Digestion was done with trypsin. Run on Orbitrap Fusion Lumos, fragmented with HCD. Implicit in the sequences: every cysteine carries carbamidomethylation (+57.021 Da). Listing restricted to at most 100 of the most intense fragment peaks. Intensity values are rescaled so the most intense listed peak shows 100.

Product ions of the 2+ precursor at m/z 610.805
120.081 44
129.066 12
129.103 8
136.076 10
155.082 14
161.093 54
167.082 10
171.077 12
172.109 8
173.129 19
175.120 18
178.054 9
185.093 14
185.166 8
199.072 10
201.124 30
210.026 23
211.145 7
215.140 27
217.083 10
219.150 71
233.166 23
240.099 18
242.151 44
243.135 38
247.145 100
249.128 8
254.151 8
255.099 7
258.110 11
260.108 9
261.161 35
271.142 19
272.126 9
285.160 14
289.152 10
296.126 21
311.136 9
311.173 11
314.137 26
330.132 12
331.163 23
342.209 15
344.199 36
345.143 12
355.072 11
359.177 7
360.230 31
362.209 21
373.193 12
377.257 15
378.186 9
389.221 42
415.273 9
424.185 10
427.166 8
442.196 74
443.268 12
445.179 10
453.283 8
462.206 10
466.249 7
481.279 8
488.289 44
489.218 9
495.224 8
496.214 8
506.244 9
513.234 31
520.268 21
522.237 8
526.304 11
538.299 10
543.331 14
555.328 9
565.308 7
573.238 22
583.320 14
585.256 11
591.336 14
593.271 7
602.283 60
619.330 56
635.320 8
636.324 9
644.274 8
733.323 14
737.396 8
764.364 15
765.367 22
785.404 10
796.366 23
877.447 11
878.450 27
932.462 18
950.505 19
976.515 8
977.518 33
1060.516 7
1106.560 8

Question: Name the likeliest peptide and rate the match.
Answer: VFLQMPSEQAA (confidence 0.99)

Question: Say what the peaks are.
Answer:
| m/z | ion |
|---|---|
| 247.145 | b2 |
| 442.196 | internal PSEQ |
| 219.150 | a2 |
| 602.283 | y6 |
| 619.330 | b5 |
| 161.093 | y2 |
| 488.289 | b4 |
| 120.081 | F immonium |
| 389.221 | internal FLQ |
| 513.234 | internal PSEQA |
| 360.230 | b3 |
| 314.137 | internal PSE |
| 296.126 | internal PSE-H2O |
| 271.142 | y3-H2O |
| 932.462 | b8 |
| 733.323 | y7 |
| 591.336 | a5 |
| 345.143 | internal SEQ |
| 373.193 | internal LQM |
| 585.256 | y6-NH3 |
| 785.404 | b7-H2O |
| 289.152 | y3 |
| 445.179 | internal MPSE |
| 272.126 | y3-NH3 |
| 1060.516 | b9 |